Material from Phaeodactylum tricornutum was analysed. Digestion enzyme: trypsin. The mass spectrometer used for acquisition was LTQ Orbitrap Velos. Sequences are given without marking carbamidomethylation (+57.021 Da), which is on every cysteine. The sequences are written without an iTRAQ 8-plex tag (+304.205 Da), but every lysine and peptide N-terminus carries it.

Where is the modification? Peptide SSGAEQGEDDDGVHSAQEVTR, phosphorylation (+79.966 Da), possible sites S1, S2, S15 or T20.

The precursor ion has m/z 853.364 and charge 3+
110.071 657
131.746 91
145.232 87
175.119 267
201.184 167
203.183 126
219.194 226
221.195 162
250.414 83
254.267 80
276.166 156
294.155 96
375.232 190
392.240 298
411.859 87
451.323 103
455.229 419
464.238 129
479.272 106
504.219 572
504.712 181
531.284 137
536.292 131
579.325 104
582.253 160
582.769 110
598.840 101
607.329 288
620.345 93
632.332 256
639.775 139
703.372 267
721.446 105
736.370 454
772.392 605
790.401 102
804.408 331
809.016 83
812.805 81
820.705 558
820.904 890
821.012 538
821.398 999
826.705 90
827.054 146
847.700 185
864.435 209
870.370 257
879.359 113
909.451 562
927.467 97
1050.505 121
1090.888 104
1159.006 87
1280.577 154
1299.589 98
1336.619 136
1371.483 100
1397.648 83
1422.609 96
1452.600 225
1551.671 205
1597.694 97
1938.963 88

Supporting ion data: y3 at 375.232, y5 at 632.332 and y6 at 703.372. Fit: S15, not T20. Take y8^2 at 504.219, b4 at 607.329 and b5 at 736.370: this evidence fits S15 and not S2. Judged by b1 at 392.240, y8^2 at 504.219 and b5 at 736.370, the fit is to S15 and not to S1. The modification resides on S15; written in full, SSGAEQGEDDDGVHS[Phospho]AQEVTR.

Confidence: very high
Peak annotations:
| m/z | ion |
|---|---|
| 110.07 | immonium H |
| 175.12 | y1 |
| 276.17 | y2 |
| 294.16 | internal-GVH |
| 375.23 | y3 |
| 392.24 | b1 |
| 455.23 | y8-H3PO4^2 |
| 479.27 | b2 |
| 504.22 | y8^2 |
| 536.29 | b3 |
| 582.25 | y10^2 |
| 607.33 | b4 |
| 632.33 | y5 |
| 639.78 | y11^2 |
| 703.37 | y6 |
| 736.37 | b5 |
| 772.39 | y7-H3PO4 |
| 820.71 | p-H3PO4^3 |
| 847.70 | p-NH3^3 |
| 864.44 | b6 |
| 870.37 | y7 |
| 909.45 | y8-H3PO4 |
| 1050.51 | b8 |
| 1280.58 | b10 |
| 1452.60 | b12 |
| 1551.67 | b13 |